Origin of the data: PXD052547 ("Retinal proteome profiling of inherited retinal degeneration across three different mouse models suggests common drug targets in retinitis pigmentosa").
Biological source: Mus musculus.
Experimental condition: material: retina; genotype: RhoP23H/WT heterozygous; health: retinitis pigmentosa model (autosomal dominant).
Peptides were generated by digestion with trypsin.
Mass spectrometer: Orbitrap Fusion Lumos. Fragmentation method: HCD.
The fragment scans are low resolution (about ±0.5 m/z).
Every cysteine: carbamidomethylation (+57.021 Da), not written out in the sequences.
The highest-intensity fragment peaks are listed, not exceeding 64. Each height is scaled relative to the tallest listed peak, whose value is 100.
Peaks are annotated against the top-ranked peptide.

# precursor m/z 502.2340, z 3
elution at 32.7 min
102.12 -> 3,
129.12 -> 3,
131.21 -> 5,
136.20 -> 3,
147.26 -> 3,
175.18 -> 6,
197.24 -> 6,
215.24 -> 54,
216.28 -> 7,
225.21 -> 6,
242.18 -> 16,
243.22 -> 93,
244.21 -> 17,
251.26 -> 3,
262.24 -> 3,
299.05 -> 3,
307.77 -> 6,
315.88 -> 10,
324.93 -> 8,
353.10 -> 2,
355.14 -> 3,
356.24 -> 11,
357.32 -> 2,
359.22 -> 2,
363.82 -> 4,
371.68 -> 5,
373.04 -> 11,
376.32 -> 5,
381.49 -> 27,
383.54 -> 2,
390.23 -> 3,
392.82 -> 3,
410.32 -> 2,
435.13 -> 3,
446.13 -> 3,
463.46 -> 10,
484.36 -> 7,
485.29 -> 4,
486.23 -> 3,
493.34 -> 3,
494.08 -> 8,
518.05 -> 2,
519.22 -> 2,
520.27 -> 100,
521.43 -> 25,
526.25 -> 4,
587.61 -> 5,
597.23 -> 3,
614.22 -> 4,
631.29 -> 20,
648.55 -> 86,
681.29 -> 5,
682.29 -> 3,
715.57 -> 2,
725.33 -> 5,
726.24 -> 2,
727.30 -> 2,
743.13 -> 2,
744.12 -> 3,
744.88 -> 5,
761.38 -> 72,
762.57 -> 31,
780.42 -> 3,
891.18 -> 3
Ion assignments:
147.26 y1 +K
390.23 y3 +NE
681.29 y5 +YQ
780.42 y6 +V
251.26 b2 +HI
526.25 b4 +DC
597.23 b5 +A
725.33 b6 +Q
373.04 y3-NH3
136.20 Imm-Y
726.24 b6 iso1
Match: HIDCAQVYQNEK (confidence 85%); QENENELELQMK (confidence 10%)
More than one sequence is compatible with the scan.
Chemical formula: C63H97N19O22S
Explained intensity: 6%
Backbone bonds with an ion: 7 of 11
Neutral mass: 1503.680 Da